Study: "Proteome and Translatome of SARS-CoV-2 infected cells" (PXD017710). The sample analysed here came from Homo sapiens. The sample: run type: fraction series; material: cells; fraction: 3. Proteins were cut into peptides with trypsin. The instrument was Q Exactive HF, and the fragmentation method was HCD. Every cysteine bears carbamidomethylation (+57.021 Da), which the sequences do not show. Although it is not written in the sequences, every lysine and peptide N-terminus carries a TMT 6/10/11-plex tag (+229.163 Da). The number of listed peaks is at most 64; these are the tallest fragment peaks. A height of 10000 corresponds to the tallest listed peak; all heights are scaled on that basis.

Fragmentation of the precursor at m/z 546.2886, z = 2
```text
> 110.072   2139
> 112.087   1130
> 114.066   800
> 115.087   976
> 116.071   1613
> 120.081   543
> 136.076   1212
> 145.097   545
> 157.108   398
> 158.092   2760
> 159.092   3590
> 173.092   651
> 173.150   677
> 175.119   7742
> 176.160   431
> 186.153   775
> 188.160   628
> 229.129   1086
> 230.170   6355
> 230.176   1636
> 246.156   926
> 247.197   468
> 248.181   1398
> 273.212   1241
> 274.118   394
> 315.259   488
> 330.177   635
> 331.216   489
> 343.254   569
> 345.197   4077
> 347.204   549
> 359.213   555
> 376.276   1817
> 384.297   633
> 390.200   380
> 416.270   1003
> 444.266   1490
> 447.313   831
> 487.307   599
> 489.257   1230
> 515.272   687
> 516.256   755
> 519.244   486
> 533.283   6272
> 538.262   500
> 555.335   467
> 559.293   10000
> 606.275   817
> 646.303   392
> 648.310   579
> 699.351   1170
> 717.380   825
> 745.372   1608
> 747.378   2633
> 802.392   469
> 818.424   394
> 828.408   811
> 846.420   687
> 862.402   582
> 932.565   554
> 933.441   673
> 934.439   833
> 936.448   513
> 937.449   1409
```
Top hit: DVDWTAR [very high]
Precursor mass error: +1.5 ppm
Cleavages seen: 6 of 6
Protein match: Programmed cell death protein 2-like (PDCD2L, Q9BRP1)
Position in protein: 155-161
Residues whose order the peaks leave open: none
Interpreted peaks: 112.087 [imm. R-NH3], 145.097 [internal-TA-CO], 157.108 [y1-H2O], 158.092 [y1-NH3], 159.092 [imm. W], 173.092 [internal-TA], 175.119 [y1], 229.129 [y2-NH3], 230.170 [tag ion], 246.156 [y2], 330.177 [y3-NH3], 345.197 [b1], 347.204 [y3], 416.270 [a2], 444.266 [b2], 515.272 [y4-H2O], 516.256 [y4-NH3], 533.283 [y4], 559.293 [b3], 648.310 [y5], 717.380 [a4], 745.372 [b4], 747.378 [y6], 818.424 [a5], 828.408 [b5-H2O], 846.420 [b5]